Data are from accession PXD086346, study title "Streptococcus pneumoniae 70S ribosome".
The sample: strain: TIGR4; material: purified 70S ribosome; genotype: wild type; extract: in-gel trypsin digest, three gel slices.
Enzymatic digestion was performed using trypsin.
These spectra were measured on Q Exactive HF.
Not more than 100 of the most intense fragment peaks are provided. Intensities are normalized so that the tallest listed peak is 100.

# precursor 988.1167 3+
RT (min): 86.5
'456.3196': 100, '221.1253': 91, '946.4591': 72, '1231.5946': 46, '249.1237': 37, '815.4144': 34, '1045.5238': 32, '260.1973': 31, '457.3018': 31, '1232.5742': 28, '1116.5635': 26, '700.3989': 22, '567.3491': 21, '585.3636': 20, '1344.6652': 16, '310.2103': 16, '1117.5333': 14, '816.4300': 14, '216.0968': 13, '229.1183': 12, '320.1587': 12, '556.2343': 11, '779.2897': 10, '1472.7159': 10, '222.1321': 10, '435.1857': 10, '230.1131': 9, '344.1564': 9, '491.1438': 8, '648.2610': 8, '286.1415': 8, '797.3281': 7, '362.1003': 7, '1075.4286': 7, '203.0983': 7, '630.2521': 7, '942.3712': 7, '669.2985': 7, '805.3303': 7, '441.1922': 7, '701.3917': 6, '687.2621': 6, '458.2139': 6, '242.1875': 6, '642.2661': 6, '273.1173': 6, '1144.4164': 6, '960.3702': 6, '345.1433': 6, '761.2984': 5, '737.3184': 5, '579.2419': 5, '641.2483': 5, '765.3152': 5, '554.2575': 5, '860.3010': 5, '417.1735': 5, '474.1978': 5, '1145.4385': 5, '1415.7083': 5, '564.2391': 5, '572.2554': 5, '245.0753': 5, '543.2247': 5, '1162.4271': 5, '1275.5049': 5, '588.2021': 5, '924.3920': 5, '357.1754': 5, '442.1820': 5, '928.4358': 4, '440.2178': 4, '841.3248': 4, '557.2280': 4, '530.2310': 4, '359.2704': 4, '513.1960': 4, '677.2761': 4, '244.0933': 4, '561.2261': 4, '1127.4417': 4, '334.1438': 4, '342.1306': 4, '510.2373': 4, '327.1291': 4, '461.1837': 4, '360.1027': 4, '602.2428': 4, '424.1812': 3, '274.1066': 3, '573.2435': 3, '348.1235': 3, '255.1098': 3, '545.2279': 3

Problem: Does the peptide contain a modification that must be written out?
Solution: No modifications to list.

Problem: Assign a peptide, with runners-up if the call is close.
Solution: TFADGSSMYDSLNTGAIDAVMDDEPVLK, 99%

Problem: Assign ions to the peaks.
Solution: y2 260.1973; y3 359.2704; y4 456.3196; y5 585.3636; y6 700.3989; y7 815.4144; y8 946.4591; y9 1045.5238; y10 1116.5635; y11 1231.5946; y12 1344.6652; y13 1415.7083; y14 1472.7159; b2 249.1237; b3 320.1587; b4 435.1857; b6 579.2419; b8 797.3281; b9 960.3702; b11 1162.4271; b12 1275.5049; y2-H2O 242.1875; y5-H2O 567.3491; y8-H2O 928.4358; b4-H2O 417.1735; b5-H2O 474.1978; b6-H2O 561.2261; b7-H2O 648.2610; b8-H2O 779.2897; b9-H2O 942.3712; b11-H2O 1144.4164; a2 221.1253; internal NT 216.0968; internal ID 229.1183; internal TGA 230.1131; internal ADG 244.0933; internal DE 245.0753; internal NTG-H2O 255.1098; internal NTG 273.1173; internal DAV 286.1415; internal PVL 310.2103; internal DEP 342.1306; internal NTGA 344.1564; internal GAID 357.1754; internal DDE 360.1027; internal MDD 362.1003; internal MDDE 491.1438

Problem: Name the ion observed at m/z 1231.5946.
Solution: m/z: 1231.5946 | Ion: y11 | Description: the last 11 residues (DAVMDDEPVLK), charge 1+

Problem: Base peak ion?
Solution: For m/z 456.3196, the assignment is y4: the last 4 residues (PVLK), charge 1+.

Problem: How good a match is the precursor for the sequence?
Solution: m/z calculated: 988.1159. Resulting error: +0.8 ppm.